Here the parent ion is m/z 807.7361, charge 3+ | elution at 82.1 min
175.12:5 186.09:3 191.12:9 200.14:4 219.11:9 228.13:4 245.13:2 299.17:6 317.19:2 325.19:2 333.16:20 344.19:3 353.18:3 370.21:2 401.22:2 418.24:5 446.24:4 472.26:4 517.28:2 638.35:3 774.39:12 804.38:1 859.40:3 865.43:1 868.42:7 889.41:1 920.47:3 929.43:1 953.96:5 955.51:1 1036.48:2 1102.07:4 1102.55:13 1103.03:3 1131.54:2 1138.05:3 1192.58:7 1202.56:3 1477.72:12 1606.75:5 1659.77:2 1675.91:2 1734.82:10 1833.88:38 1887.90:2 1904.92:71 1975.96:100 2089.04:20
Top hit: FANLAAVQEGVERFDAAWEAAR - 0.99
Chemical formula: C108H161N31O33 | Calculated mass: 2420.1873 Da | Matched intensity: 84% | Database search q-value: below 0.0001 | From protein: Uricase (SMACR_02127, A0A8S8ZWE1) | Protein's organism: Sordaria macrospora | Measured neutral mass: 2420.186 Da
Identified fragments:
175.12 5 y1
186.09 3 int(AN)
191.12 9 a2
200.14 4 int(NL-CO)
219.11 9 b2
228.13 4 int(NL)
245.13 2 ?
299.17 6 int(ANL)
317.19 2 y3
325.19 2 ?
333.16 20 b3
344.19 3 ?
353.18 3 ?
370.21 2 int(ANLA)
401.22 2 ?
418.24 5 a4
446.24 4 b4
472.26 4 ?
517.28 2 b5
638.35 3 ?
774.39 12 y7
804.38 1 ?
859.40 3 y15-NH3++
865.43 1 ?
868.42 7 ?
889.41 1 y8
920.47 3 ?
929.43 1 ?
953.96 5 ?
955.51 1 ?
1036.48 2 y9
1102.07 4 ?
1102.55 13 ?
1103.03 3 ?
1131.54 2 ?
1138.05 3 ?
1192.58 7 y10
1202.56 3 ?
1477.72 12 y13
1606.75 5 y14
1659.77 2 ?
1675.91 2 ?
1734.82 10 y15
1833.88 38 y16
1887.90 2 y17-NH3
1904.92 71 y17
1975.96 100 b18
2089.04 20 y19

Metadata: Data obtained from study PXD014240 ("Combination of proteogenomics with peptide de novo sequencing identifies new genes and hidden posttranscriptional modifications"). Sample source (organism): Sordaria macrospora. Sample details: strain: R19027 (wild type); genotype: wild type; genome: PRJNA391581; material: mycelium; time: 7 days; medium: BMM liquid medium; method: trypsin digestion, pH 8. Peptides were produced with trypsin as the protease.